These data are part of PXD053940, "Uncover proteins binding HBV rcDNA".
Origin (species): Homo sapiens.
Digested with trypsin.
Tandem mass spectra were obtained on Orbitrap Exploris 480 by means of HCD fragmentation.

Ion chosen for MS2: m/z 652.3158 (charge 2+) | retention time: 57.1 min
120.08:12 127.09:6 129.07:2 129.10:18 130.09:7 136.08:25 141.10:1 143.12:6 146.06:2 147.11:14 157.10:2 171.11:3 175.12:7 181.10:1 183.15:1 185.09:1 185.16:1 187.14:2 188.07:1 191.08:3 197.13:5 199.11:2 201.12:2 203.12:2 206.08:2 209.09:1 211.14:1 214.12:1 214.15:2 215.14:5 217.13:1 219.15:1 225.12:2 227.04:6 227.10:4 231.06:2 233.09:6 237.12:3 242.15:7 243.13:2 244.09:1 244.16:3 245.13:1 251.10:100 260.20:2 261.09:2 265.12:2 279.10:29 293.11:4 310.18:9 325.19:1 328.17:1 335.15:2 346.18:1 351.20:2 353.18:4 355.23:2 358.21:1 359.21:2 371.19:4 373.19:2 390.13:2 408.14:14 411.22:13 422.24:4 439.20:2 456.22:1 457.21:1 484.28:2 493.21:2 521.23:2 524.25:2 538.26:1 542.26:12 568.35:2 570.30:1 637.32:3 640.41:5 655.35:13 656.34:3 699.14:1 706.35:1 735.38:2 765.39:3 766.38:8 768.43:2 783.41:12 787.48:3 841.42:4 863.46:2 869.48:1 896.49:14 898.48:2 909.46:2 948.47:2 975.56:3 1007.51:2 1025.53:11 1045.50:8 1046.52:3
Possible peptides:
* DYELQLMTYK (0.99)
Mods: none; Molecular formula: C59H90N12O19S; Error: +0.4 ppm; Share of listed intensity explained: 68%; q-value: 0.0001; Species: Homo sapiens; Order not shown by the fragments: D1-Y2
Annotated peaks: 129.10 (y1-H2O), 130.09 (y1-NH3), 136.08 (immonium Y), 147.11 (y1), 214.15 (internal LQ-CO), 215.14 (internal EL-CO), 217.13 (internal LM-CO), 225.12 (internal EL-H2O), 237.12 (internal TY-CO), 242.15 (internal LQ), 243.13 (internal EL), 245.13 (internal LM), 251.10 (a2), 261.09 (b2-H2O), 265.12 (internal TY), 279.10 (b2), 293.11 (internal YE), 310.18 (y2), 328.17 (internal LMT-H2O), 346.18 (internal LMT), 353.18 (internal ELQ-H2O), 355.23 (internal LQL), 371.19 (internal ELQ), 373.19 (internal QLM), 390.13 (b3-H2O), 408.14 (b3), 411.22 (y3), 484.28 (internal ELQL), 521.23 (b4), 524.25 (y4-H2O), 542.26 (y4), 655.35 (y5), 765.39 (y6-H2O), 766.38 (y6-NH3), 783.41 (y6), 896.49 (y7), 1007.51 (y8-H2O), 1025.53 (y8)